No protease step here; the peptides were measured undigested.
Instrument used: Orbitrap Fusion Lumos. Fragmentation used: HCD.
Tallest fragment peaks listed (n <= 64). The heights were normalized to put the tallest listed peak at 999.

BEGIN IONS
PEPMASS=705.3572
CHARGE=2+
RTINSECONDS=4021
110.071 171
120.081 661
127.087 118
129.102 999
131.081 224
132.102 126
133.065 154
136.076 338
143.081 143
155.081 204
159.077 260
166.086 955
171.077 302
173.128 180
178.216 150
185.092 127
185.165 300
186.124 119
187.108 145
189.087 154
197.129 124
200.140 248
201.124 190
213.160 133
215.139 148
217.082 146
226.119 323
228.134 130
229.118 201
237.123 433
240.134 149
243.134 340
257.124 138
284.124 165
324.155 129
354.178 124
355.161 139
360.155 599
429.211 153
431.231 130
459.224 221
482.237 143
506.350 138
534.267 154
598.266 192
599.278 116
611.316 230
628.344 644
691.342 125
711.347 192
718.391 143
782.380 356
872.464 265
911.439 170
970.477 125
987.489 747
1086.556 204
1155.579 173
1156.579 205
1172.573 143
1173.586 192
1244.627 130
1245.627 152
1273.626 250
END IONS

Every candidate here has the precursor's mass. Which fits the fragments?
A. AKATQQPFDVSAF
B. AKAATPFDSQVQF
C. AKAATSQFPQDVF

A (AKATQQPFDVSAF). Matching b and y ions: 11 for A, 3 for B and 3 for C.

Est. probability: 99%
Labelled peaks: 166.086 = y1 +F, 237.123 = y2 +A, 324.155 = y3 +S, 782.380 = y7, 200.140 = b2 +AK, 628.344 = b6, 872.464 = b8 +PF, 987.489 = b9 +D, 1086.556 = b10 +V, 1173.586 = b11 +S, 1244.627 = b12 +A, 611.316 = b6-NH3, 1155.579 = b11-H2O, 354.178 = int. QQP, 360.155 = int. PFD, 429.211 = int. ATQQ, 459.224 = int. PFDV, 120.081 = immonium F, 1156.579 = b11-H2O iso1, 1245.627 = b12 iso1